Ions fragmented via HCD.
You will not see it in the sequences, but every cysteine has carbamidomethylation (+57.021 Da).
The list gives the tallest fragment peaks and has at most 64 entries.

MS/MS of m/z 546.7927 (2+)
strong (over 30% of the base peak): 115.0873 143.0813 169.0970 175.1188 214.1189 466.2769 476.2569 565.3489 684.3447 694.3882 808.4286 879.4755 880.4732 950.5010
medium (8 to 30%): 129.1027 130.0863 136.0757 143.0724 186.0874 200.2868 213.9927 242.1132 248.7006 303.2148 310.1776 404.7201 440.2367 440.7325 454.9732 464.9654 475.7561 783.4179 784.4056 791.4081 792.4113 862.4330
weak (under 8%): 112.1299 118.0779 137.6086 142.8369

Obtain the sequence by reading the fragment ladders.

Precursor: m/z 546.7927; charge: 2+; neutral mass: 1091.571 Da.

In the y series, reading runs from the C-terminus and begins at water plus a proton (19.018):
y1 175.1188: +156.1010 = R
y2 303.2148: +128.0960 = K
y3 466.2769: +163.0621 = Y
y4 565.3489: +99.0720 = V
y5 694.3882: +129.0393 = E
y6 808.4286: +114.0404 = N
y7 879.4755: +71.0469 = A
y8 950.5010: +71.0255 = A
From the final y ion to the full peptide (MH+): 142.08 = perhaps A + A

b series, N-terminal end first, starting from the mass of a proton (1.007):
b2 143.0813: +142.0740 = perhaps A + A
b3 214.1189: +71.0376 = A

Reading, N- to C-terminus: (142.0740 Da)AANEVYKR (unresolved stretches are given as masses).

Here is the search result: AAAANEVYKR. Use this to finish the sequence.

142.0740 Da is AA, whose residues add up to 142.074.
Total: 1091.572 Da calculated, 1091.571 Da from the precursor.

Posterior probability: 99%
Fragment assignments: 175.1188 = y1 +R | 303.2148 = y2 +K | 466.2769 = y3 +Y | 565.3489 = y4 +V | 694.3882 = y5 +E | 808.4286 = y6 +N | 404.7201 = y6(2+) | 879.4755 = y7 +A | 440.2367 = y7(2+) | 950.5010 = y8 +A | 475.7561 = y8(2+) | 143.0813 = b2 +AA | 214.1189 = b3 +A | 791.4081 = y6-NH3 | 862.4330 = y7-NH3 | 115.0873 = a2 | 186.0874 = int AN | 136.0757 = immonium Y